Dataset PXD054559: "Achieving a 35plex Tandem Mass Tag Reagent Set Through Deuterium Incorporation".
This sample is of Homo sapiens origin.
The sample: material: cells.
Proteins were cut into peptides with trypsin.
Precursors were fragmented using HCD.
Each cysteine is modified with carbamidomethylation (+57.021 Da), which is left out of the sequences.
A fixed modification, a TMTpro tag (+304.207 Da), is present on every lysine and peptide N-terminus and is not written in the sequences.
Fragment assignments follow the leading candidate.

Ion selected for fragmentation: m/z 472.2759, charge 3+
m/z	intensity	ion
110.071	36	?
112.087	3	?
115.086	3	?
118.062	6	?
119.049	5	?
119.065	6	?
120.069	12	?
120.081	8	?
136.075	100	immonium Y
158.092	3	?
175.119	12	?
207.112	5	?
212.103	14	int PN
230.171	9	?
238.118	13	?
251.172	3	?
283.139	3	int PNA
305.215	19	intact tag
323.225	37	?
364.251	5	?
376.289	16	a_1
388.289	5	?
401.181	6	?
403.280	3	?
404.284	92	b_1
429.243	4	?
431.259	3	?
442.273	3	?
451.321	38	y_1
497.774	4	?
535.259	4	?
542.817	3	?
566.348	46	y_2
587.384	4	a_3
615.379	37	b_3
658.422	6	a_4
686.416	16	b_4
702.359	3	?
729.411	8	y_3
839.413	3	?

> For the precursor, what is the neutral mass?
M = (m/z − 1.00728) × 3 = 1413.806 Da.

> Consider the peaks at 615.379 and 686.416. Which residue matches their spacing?
Spacing 71.037 -> alanine (A), residue mass 71.037.

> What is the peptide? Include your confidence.
VPNAYDK
Match confidence: high, 98%

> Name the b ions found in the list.
b1, b3 and b4.

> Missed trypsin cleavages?
Zero missed sites.

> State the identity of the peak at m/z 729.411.
The annotation at m/z 729.411 is y_3, which stands for the last 3 residues (YDK), charge 1+.

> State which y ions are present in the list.
y1, y2 and y3.